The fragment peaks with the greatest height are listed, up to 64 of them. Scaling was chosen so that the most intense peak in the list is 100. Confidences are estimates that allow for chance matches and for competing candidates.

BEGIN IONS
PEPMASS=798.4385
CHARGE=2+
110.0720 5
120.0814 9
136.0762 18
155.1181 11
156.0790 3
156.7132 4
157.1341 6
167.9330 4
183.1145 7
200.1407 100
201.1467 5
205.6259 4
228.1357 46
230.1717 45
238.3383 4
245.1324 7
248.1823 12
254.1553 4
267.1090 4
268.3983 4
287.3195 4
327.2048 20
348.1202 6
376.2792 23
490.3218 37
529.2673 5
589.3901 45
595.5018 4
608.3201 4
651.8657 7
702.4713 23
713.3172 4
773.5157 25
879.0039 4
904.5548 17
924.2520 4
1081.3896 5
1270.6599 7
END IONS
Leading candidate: NLVDSYMAIVNK(tmt) [very strong]
Mods: a TMT 6/10/11-plex tag on K12
Elemental formula: C68[13C]4H119N16[15N]O21S
Precursor error: +2.1 ppm
Explained intensity: 74%
Backbone bonds with an ion: 9 of 11
From protein: Dynamin-1 (Dnm1, P39053)
Residues: 664-675
Organism: Mus musculus
Neutral mass: 1594.862 Da
Order not shown by the fragments: N1-L2, D4-S5
Explained peaks: 136.0762 (Imm-Y); 200.1407 (a2); 228.1357 (b2); 230.1717 (tag ion); 327.2048 (b3); 376.2792 (y1); 490.3218 (y2); 529.2673 (b5); 589.3901 (y3); 702.4713 (y4); 773.5157 (y5); 904.5548 (y6)

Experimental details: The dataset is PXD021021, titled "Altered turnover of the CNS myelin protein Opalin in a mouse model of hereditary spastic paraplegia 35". The sample comes from Mus musculus. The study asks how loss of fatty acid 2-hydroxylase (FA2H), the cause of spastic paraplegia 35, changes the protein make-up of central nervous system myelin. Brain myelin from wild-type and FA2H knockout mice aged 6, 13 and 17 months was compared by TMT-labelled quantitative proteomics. Experimental condition: material: brain myelin; mixed conditions: wild type and FA2H knockout at 6, 13 and 17 months. Proteolysis was carried out with trypsin. The mass spectrometer was LTQ Orbitrap Velos. Fragment peaks have been charge-reduced to 1+ wherever their charge could be determined.